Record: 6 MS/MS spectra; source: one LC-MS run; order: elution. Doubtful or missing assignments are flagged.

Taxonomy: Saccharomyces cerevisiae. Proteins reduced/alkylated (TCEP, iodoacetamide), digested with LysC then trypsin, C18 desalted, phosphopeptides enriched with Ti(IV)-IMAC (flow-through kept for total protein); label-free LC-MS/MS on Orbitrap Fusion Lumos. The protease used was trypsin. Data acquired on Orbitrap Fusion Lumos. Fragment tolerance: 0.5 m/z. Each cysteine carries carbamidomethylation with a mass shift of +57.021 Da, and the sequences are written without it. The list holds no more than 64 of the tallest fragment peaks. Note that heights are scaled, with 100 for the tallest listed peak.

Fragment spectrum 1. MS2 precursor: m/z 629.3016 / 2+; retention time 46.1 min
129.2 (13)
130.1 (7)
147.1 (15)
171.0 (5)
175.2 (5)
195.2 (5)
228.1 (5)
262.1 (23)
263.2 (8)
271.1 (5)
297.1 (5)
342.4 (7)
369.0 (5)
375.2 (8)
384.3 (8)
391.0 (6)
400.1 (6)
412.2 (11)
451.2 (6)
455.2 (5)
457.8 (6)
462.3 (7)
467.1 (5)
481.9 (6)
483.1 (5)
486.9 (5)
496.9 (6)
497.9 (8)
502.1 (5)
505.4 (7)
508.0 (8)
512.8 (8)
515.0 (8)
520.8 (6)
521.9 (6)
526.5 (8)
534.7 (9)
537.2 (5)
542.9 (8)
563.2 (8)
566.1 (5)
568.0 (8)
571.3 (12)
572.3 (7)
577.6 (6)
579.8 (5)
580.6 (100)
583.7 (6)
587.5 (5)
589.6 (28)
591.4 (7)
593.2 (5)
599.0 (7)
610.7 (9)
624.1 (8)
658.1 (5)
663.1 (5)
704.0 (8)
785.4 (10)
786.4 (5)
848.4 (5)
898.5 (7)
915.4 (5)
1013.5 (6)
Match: RAS[Phospho]SAAATSIDK
Probability: 55%
Other candidates: RASS[Phospho]AAATSIDK, 40%
Annotated peaks under the best match: y1 +K 147.1, y2 +D 262.1, y3 +I 375.2, y4 +S 462.3, b2 +RA 228.1, b6 624.1, b3-H3PO4 297.1, b4-H3PO4 384.3, b5-H3PO4 455.2, b9-H3PO4 785.4, b10-H3PO4 898.5, b11-H3PO4 1013.5, a1 or y1-H2O 129.2, precursor-H3PO4^2+ 580.6, b9-H3PO4 isotope 786.4

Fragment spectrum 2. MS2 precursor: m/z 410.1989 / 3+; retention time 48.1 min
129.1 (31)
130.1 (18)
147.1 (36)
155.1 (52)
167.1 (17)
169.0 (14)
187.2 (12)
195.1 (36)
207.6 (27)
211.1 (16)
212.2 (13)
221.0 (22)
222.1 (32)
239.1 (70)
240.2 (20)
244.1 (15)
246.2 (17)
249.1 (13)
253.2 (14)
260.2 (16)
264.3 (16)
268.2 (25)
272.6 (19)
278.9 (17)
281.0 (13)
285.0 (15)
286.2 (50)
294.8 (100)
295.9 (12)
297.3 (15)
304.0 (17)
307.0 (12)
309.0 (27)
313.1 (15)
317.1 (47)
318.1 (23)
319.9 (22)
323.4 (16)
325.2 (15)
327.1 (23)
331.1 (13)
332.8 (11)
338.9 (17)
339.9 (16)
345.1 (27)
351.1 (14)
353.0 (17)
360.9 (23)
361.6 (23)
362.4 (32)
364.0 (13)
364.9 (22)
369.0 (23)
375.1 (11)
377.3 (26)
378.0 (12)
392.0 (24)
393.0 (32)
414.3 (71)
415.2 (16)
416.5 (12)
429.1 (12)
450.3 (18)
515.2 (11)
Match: THPNS[Phospho]PTPGIK
Probability: 95%
Other candidates: nothing close
Annotated peaks: y1 +K 147.1, y2 +I 260.2, y3 +G 317.1, y4 +P 414.3, b2 +TH 239.1, b4 +PN 450.3, y1-H2O 129.1, a2 211.1, y4 isotope 415.2

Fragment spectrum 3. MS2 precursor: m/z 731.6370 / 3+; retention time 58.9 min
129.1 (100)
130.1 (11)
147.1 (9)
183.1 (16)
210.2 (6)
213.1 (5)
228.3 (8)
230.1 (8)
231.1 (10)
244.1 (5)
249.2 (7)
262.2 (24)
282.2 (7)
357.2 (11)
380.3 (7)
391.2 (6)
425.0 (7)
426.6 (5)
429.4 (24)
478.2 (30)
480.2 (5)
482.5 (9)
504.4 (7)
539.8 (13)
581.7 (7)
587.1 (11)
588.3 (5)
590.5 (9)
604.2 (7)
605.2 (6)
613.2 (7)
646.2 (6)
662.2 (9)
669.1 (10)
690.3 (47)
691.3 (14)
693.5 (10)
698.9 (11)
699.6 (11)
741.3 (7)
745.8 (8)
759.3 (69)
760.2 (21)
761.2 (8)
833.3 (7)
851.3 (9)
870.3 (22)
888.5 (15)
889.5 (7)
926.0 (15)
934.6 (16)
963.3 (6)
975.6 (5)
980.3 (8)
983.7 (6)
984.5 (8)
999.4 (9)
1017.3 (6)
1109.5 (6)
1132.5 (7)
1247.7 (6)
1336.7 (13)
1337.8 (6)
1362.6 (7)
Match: KVEFTKDDDEEPS[Phospho]DSEDK
Probability: 95%
Other candidates: KVEFTKDDDEEPSDS[Phospho]EDK, 5%
Annotated peaks under the best match: y1 +K 147.1, y2 +D 262.2, y3 +E 391.2, y4 +S 478.2, y7^2+ +PS[Phospho]D 429.4, b2 +KV 228.3, b3 +E 357.2, b7^2+ 425.0, b8 +D 963.3, b8^2+ 482.5, b9^2+ +D 539.8, b10^2+ +E 604.2, b11 +E 1336.7, b11^2+ 669.1, y1-H2O 129.1, y2-H2O 244.1, y6-H3PO4 662.2, y7-H3PO4 759.3, y7-H3PO4^2+ 380.3, y8-H3PO4 888.5, y9-H3PO4 1017.3, y10-H3PO4 1132.5, y12-H3PO4 1362.6, y13-H3PO4^2+ 745.8, y15-H3PO4^2+ 870.3, y16-H3PO4^2+ 934.6, b2-H2O 210.2, precursor-H3PO4^3+ 698.9, y8-H3PO4 isotope 889.5, b11 isotope 1337.8

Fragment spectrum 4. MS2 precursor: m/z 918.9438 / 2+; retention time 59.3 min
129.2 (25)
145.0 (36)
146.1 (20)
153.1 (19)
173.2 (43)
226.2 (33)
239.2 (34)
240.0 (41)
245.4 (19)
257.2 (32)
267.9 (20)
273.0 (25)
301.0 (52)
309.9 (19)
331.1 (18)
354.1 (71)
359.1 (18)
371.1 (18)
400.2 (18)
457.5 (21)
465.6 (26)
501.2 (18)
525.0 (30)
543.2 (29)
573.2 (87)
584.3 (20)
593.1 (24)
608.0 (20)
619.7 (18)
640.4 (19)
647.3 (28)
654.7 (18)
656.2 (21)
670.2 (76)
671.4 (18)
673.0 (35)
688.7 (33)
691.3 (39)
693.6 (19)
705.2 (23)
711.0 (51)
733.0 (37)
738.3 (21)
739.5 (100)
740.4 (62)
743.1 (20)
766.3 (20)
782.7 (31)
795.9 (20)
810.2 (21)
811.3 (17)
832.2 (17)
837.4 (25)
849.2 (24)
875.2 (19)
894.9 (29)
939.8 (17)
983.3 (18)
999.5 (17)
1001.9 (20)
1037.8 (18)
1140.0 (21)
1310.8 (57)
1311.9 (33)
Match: TAQQPQQFAPS[Phospho]PSNKK
Probability: 95%
Other candidates: nothing close
Annotated peaks: y5 573.2, y7 +PS[Phospho] 837.4, y12^2+ 705.2, b2 +TA 173.2, b3 +Q 301.0, b7 782.7, y1-H2O 129.2, y2-H2O 257.2, y7-H3PO4 739.5, y12-H3PO4 1310.8, a2 145.0, y12-H3PO4^2+ or y11^2+ 656.2

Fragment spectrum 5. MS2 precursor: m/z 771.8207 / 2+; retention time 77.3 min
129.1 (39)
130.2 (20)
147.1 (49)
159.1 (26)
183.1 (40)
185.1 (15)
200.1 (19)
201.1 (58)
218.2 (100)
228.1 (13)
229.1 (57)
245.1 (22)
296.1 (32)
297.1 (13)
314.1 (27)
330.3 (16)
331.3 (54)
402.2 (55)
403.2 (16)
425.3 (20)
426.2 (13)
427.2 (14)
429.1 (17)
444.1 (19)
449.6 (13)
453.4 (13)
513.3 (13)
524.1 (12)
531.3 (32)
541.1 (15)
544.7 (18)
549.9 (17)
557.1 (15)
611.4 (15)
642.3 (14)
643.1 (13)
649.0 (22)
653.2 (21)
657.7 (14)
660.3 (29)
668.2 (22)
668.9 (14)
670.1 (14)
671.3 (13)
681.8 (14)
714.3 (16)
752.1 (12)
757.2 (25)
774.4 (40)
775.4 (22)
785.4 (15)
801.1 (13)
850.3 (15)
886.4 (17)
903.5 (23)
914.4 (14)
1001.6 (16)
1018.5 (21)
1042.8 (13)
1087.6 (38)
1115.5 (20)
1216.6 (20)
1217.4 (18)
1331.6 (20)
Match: LDES[Phospho]DENEEALAK
Probability: 99%
Other candidates: nothing close
Annotated peaks: y1 +K 147.1, y2 +A 218.2, y3 +L 331.3, y4 +A 402.2, y5 +E 531.3, y6 +E 660.3, y7 +N 774.4, y8 +E 903.5, y9 +D 1018.5, y11^2+ +ES[Phospho] 657.7, b2 +LD 229.1, y1-H2O 129.1, y2-H2O 200.1, y5-H2O 513.3, y6-H2O 642.3, y10-H3PO4 1087.6, y11-H3PO4 1216.6, y12-H3PO4 1331.6, b4-H3PO4 427.2, b8-H3PO4 914.4, a2 201.1, y4 isotope 403.2, y7 isotope 775.4, y11-H3PO4 isotope 1217.4

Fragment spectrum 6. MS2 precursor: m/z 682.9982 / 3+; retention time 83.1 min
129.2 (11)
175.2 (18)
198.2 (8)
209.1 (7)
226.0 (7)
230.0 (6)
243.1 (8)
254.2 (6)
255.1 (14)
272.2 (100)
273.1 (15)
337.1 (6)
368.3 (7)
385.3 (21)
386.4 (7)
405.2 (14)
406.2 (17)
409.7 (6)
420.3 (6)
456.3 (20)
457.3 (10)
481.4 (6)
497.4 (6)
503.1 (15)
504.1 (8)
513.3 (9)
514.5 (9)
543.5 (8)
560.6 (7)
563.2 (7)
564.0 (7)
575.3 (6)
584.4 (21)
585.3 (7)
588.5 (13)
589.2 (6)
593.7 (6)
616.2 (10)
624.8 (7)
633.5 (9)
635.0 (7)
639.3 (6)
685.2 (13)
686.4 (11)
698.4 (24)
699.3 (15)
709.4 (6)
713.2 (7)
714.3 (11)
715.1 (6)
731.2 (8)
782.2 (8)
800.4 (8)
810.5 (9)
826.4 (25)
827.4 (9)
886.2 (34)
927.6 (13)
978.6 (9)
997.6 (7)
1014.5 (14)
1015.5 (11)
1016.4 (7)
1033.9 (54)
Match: QPQS[Phospho]PLSSQSTQNQAIPR
Probability: 99%
Other candidates: nothing close
Annotated peaks: y1 +R 175.2, y2 +P 272.2, y3 +I 385.3, y4 +A 456.3, y5 +Q 584.4, y6 +N 698.4, y7 +Q 826.4, y8 +T 927.6, y9 +S 1014.5, b2 +QP 226.0, b6 731.2, y2-H2O 254.2, y2-NH3 255.1, y3-NH3 368.3, y9-NH3 997.6, b2-NH3 209.1, b3-NH3 337.1, b4-H2O 503.1, b6-NH3 714.3, b7-H2O 800.4, a2 198.2, y3 isotope 386.4, y5 isotope 585.3, y7 isotope 827.4